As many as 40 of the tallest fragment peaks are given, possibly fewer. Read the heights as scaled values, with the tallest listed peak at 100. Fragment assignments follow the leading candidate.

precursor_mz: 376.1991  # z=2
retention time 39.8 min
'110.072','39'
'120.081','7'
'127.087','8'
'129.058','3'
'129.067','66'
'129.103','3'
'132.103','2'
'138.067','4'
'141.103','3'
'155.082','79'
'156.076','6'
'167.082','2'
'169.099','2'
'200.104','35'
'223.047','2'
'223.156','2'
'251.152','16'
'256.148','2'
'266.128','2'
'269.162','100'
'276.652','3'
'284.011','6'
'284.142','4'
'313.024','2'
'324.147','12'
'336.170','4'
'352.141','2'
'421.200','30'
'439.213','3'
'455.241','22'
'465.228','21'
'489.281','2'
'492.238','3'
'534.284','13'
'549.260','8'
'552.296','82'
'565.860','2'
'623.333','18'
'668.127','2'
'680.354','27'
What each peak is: y1+ +L = 132.103 | y2+ +H = 269.162 | y3+ +W = 455.241 | y4+ +P = 552.296 | y4++ = 276.652 | y5+ +A = 623.333 | y6+ +G = 680.354 | b2+ +AG = 129.067 | b3+ +A = 200.104 | y2-H2O+ = 251.152 | y4-H2O+ = 534.284 | b5-H2O+ = 465.228 | internal-AP-CO = 141.103 | internal-AP = 169.099 | internal-PW-CO = 256.148 | internal-PW = 284.142 | internal-WH = 324.147 | internal-PWH = 421.200 | internal-APWH = 492.238 | imm(H) = 110.072
Best hit: AGAPWHL (99%)
Modified residues: none; Chemical formula: C36H50N10O8; Mass error: +3.1 ppm; Matched intensity: 77%; Backbone bonds with an ion: 6 of 6; Protein match: Mediator of RNA polymerase II transcription subunit 18 (MED18, Q9BUE0); Position in protein: 79-85; Measured neutral mass: 750.384 Da; Order not fixed by the main ion series: none

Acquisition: Organism(s): Homo sapiens. Fragmentation by HCD.